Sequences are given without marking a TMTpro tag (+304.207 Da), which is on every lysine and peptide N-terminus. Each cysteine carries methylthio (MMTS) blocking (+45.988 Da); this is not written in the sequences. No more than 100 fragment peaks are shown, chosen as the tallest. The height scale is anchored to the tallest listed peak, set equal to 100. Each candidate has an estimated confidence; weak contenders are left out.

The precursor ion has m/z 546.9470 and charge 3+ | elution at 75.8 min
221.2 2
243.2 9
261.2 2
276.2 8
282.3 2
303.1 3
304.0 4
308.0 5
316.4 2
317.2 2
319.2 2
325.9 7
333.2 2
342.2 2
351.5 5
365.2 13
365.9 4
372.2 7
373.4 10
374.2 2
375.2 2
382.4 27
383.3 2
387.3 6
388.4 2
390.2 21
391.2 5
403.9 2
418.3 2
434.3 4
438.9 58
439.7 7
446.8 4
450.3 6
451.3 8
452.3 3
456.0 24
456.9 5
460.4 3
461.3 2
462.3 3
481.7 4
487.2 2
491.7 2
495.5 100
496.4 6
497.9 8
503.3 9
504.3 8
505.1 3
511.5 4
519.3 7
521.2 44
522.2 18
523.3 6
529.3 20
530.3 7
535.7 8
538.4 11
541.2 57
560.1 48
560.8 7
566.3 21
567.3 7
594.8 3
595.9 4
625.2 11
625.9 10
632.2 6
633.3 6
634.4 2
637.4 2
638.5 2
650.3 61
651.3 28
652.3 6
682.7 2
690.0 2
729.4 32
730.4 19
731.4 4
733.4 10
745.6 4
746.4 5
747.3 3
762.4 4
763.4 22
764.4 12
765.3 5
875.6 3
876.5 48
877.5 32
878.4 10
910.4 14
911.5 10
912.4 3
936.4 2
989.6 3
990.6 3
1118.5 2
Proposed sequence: NFYFLEMNTR
Posterior probability: 99%
Modified residues: only the fixed ones | Molecular formula: C69[13C]7H112N16[15N]2O20S | Calculated mass: 1637.8197 Da | Error: -0.3 ppm | Share of listed intensity explained: 71% | Protein match: Propionyl-CoA carboxylase alpha chain, mitochondrial (PCCA, P05165) | Stretches of unproven order: N1-F2, T9-R10
Interpreted peaks: {"y2": 276.2, "y3": 390.2, "y4": 521.2, "y5": 650.3, "y6": 763.4, "y6++": 382.4, "y7": 910.4, "y7++": 456.0, "b2": 566.3, "b3": 729.4, "b3++": 365.2, "b4": 876.5, "b4++": 438.9, "b5": 989.6, "b5++": 495.5, "b6": 1118.5, "b6++": 560.1, "b7++": 625.2, "y3-H2O": 372.2, "y4-H2O": 503.3, "y6-H2O++": 373.4, "prec-H2O+++": 541.2, "y4 iso1": 522.2, "b2 iso1": 567.3, "y5 iso1": 651.3, "b3 iso1": 730.4, "y6 iso1": 764.4, "b4 iso1": 877.5, "y7 iso1": 911.5, "b5 iso1": 990.6}

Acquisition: The sample material stems from Homo sapiens. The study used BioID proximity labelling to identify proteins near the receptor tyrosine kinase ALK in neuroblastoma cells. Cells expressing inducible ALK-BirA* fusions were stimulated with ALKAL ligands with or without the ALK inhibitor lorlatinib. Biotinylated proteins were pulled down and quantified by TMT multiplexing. Recorded for this sample: strain: neuroblastoma cell line expressing inducible ALK-BirA*; material: cells; extract: streptavidin pull-down of biotinylated proteins. Protease for the digest: trypsin. These are CID spectra acquired on Orbitrap Fusion Lumos. Fragment m/z values are accurate only to about 0.5.